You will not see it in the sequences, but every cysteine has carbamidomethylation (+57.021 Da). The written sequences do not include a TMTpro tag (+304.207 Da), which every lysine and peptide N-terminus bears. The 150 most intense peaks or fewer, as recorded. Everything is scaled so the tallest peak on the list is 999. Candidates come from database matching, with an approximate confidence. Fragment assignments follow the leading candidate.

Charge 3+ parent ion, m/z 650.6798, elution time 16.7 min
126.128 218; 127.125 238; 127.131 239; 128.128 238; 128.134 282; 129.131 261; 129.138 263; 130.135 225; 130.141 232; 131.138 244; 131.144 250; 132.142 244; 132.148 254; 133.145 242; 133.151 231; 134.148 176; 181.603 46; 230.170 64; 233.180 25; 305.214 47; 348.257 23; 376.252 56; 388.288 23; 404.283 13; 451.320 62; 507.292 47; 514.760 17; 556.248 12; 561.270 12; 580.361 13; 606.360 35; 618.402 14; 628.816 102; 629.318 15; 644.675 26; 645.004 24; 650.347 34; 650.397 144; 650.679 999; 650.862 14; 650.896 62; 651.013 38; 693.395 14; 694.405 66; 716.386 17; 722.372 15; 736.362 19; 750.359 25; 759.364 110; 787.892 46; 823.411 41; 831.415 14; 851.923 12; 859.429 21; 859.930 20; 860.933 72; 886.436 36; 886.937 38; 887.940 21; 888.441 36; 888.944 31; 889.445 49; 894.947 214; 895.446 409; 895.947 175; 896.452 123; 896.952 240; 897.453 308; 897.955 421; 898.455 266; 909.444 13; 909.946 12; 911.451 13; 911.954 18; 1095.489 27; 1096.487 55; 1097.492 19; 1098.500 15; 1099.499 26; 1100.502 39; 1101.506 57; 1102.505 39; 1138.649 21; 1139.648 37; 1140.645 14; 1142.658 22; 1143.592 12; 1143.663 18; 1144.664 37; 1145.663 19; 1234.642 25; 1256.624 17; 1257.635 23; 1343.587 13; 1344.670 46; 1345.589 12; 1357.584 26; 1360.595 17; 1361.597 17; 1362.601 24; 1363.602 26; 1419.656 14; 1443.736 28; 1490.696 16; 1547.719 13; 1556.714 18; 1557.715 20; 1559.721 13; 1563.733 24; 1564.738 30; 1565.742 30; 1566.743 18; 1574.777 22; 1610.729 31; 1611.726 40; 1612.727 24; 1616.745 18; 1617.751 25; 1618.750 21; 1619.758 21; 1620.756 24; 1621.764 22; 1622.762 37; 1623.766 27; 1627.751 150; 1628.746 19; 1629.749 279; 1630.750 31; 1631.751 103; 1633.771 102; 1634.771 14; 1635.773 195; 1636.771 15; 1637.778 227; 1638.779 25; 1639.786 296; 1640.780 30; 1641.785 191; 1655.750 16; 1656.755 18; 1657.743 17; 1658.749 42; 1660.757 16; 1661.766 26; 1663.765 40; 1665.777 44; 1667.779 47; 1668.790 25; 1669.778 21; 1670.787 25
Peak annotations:
650.679 → precursor+++
128.134 → tag reporter
129.138 → tag reporter
129.131 → tag reporter
132.148 → tag reporter
131.144 → tag reporter
131.138 → tag reporter
132.142 → tag reporter
133.145 → tag reporter
127.131 → tag reporter
127.125 → tag reporter
128.128 → tag reporter
130.141 → tag reporter
133.151 → tag reporter
130.135 → tag reporter
126.128 → tag reporter
134.148 → tag reporter
694.405 → y3
451.320 → y1
376.252 → b1
305.214 → whole tag
507.292 → b2
1344.670 → y9
787.892 → y11++
651.013 → precursor+++ 13C
606.360 → b3
1443.736 → y10
644.675 → precursor-H2O+++
645.004 → precursor-H2O+++ 13C
1257.635 → y8
348.257 → a1
1574.777 → y11
1256.624 → b9
722.372 → y10++
831.415 → y4
693.395 → b4
580.361 → y2
1143.592 → y7
Suggested sequence: AMVSNAQLDNEK plus a sodium ion in place of a proton (+21.982 Da), site not determined
Estimated confidence: tentative, 40%
Precursor neutral mass: 1949.018 Da

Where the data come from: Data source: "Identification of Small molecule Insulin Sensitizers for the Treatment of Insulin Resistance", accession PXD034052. Taxonomy: Mus musculus. Conditions of this sample: multiplex: pooled TMTpro-16plex channels of mixed experimental conditions. The peptides result from digestion with trypsin. The fragmentation method was HCD, and the measurements were made on Orbitrap Eclipse.